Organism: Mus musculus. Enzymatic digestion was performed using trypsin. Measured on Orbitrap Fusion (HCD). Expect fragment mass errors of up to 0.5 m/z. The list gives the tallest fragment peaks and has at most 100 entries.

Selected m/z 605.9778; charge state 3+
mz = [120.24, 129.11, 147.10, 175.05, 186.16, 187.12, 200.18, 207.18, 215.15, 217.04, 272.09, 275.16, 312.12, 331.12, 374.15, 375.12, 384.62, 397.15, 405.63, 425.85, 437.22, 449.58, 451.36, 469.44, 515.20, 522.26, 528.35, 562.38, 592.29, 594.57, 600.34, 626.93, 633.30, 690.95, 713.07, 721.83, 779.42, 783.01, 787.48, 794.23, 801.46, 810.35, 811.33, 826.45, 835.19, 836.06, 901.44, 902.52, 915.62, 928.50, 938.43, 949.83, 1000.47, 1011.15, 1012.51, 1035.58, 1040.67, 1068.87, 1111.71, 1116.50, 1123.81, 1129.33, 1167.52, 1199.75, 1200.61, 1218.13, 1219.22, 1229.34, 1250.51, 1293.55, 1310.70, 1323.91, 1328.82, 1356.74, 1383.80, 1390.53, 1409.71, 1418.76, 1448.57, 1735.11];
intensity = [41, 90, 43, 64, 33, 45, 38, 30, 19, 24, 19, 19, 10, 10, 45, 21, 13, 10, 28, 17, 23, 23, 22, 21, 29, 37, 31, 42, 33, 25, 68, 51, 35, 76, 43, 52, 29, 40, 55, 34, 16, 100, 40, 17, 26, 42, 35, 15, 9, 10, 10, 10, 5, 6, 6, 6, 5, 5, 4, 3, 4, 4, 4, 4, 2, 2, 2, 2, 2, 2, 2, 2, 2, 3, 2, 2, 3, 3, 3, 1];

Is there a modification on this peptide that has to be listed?
No.

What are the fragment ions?
| m/z | ion |
|---|---|
| 147.10 | y1 |
| 275.16 | y3 |
| 374.15 | y4 |
| 787.48 | y8 |
| 915.62 | y9 |
| 592.29 | y11^2+ |
| 801.46 | y14^2+ |
| 215.15 | b2 |
| 633.30 | b5 |
| 901.44 | b7 |
| 451.36 | b7^2+ |
| 515.20 | b8^2+ |
| 1199.75 | b10 |
| 721.83 | b12^2+ |
| 835.19 | b15^2+ |
| 129.11 | y1-18 |
| 200.18 | y2-18 |
| 1035.58 | y10-17 |
| 1012.51 | b8-17 |
| 1310.70 | b11-17 |
| 713.07 | b12-18^2+ |
| 826.45 | b15-18^2+ |
| 187.12 | a2 |
| 120.24 | immonium F |
| 902.52 | b7 isotope |
| 1200.61 | b10 isotope |

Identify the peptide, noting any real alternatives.
DVFRDMHQGLKDVGAK
Assignment confidence: near certain